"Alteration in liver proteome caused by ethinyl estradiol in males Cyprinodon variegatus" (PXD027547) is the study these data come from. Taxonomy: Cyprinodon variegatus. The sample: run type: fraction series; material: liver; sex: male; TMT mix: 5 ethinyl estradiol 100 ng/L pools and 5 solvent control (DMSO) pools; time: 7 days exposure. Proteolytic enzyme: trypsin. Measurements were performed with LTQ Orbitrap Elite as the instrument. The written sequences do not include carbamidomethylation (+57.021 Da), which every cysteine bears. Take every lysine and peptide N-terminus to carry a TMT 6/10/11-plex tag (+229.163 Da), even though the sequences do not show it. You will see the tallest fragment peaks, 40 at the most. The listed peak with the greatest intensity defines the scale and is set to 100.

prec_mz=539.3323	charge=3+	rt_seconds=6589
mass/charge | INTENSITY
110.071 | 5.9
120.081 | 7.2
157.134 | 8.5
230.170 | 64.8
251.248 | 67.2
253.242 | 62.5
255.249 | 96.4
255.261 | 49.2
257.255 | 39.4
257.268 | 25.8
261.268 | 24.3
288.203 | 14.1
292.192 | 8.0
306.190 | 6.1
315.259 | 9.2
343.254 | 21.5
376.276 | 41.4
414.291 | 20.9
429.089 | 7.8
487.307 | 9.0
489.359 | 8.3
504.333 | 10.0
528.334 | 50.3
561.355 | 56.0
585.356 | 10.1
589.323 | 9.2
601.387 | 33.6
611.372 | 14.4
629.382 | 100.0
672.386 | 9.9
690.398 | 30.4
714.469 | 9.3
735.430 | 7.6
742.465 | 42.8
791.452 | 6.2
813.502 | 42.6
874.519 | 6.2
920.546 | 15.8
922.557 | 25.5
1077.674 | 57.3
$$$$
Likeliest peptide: LANTLAIEGQK (99%)
Modified residues: only the fixed ones; Backbone bonds with an ion: 10 of 10; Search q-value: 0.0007; Observed mass: 1614.975 Da
Fragment annotation: y1 376.276, y2 504.333, y3 561.355, y4 690.398, y6 874.519, b1 343.254, b2 414.291, b3 528.334, b4 629.382, b5 742.465, b6 813.502, y2-NH3 487.307, y4-H2O 672.386, b4-H2O 611.372, a1 315.259, a4 601.387, a5 714.469, whole tag 230.170